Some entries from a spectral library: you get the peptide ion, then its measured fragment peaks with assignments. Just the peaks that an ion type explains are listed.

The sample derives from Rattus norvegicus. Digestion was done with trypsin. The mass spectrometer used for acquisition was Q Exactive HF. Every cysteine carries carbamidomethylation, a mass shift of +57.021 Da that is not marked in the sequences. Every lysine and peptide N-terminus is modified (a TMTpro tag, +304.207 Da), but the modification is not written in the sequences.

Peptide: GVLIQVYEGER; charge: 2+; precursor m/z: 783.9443
1566.883 : 999 = p
1206.710 : 20 = b8
1205.652 : 23 = y10
1106.586 : 55 = y9
1077.666 : 15 = b7
993.501 : 42 = y8
914.600 : 46 = b6
880.417 : 36 = y7
815.532 : 70 = b5
752.357 : 22 = y6
687.473 : 62 = b4
653.288 : 19 = y5
574.389 : 83 = b3
461.305 : 44 = b2
433.310 : 18 = a2
362.236 : 30 = b1
361.183 : 83 = y3
344.157 : 16 = y3-17
305.215 : 46 = cleaved tag
175.119 : 98 = y1
158.093 : 18 = y1-17
136.076 : 54 = imm. Y
Assignment confidence: 0.99